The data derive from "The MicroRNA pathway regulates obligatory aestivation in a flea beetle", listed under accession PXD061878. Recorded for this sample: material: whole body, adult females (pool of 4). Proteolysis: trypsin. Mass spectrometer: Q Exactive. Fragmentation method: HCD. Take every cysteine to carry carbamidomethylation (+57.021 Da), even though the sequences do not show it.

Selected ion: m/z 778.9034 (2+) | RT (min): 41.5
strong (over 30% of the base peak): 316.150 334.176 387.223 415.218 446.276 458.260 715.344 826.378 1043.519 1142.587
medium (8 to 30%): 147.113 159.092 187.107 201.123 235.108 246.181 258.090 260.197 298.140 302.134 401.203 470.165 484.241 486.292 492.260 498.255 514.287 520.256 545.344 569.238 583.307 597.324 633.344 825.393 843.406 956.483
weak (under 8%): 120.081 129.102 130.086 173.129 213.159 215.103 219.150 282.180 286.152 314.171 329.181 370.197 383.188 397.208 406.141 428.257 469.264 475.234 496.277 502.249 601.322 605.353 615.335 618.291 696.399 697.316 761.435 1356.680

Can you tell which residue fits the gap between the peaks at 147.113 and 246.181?
Observed difference: 99.068. Matching residue: valine (V). Residue mass: 99.068.

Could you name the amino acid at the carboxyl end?
That is lysine (K).

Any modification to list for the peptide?
No, none to report.

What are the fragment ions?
{"y1": 147.113, "y2": 246.181, "y4": 458.260, "y5": 618.291, "y6": 715.344, "y7": 843.406, "y8": 956.483, "y9": 1043.519, "y10": 1142.587, "y12": 1356.680, "b2": 201.123, "b3": 316.150, "b4": 415.218, "b5": 514.287, "b6": 601.322, "y1-H2O": 129.102, "y1-NH3": 130.086, "y7-H2O": 825.393, "y7-NH3": 826.378, "b3-H2O": 298.140, "b4-H2O": 397.208, "b5-H2O": 496.277, "b6-H2O": 583.307, "b7-H2O": 696.399, "a2": 173.129, "a4": 387.223, "a5": 486.292, "internal-VS": 187.107, "internal-DV": 215.103, "internal-PC": 258.090, "internal-SDV": 302.134, "internal-DVV": 314.171, "internal-SIQ": 329.181, "internal-SDVV": 401.203, "internal-PCPDV": 569.238}

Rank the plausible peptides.
LSDVVSIQPCPDVK
Estimated probability: 99%